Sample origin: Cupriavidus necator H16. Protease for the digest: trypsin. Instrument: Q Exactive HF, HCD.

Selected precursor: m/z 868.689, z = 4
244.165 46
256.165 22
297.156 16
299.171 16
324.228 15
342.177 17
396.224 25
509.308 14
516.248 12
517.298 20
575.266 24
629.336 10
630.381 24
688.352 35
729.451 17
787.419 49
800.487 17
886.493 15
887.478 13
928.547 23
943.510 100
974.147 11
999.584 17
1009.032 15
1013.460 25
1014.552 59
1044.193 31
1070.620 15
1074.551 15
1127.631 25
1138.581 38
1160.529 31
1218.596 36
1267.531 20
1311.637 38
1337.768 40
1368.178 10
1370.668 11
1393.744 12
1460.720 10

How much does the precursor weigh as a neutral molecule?
Using (m/z − 1.00728) × 4, the mass is 3470.727 Da.

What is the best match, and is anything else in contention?
GVANPIGQIWC[Carbamidomethyl]GAMMLEHLGHEAAGAAVLGAIEK - 99%

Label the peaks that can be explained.
517.298 is y5; 630.381 is y6; 729.451 is y7; 800.487 is y8; 928.547 is y10; 999.584 is y11; 1070.620 is y12; 1393.744 is y15; 943.510 is y19^2+; 1009.032 is y20^2+; 1074.551 is y21^2+; 1138.581 is y23^2+; 1218.596 is y24^2+; 1311.637 is y25^2+; 1368.178 is y26^2+; 1460.720 is y28^2+; 974.147 is y28^3+; 1044.193 is y30^3+; 342.177 is b4; 299.171 is internal IGQ; 396.224 is internal ANPI; 509.308 is internal PIGQI

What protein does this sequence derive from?
D-malate dehydrogenase (decarboxylating) (leuB1, Q0KEE4), residues 292 to 325.

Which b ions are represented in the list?
b4.

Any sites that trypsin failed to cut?
None were missed.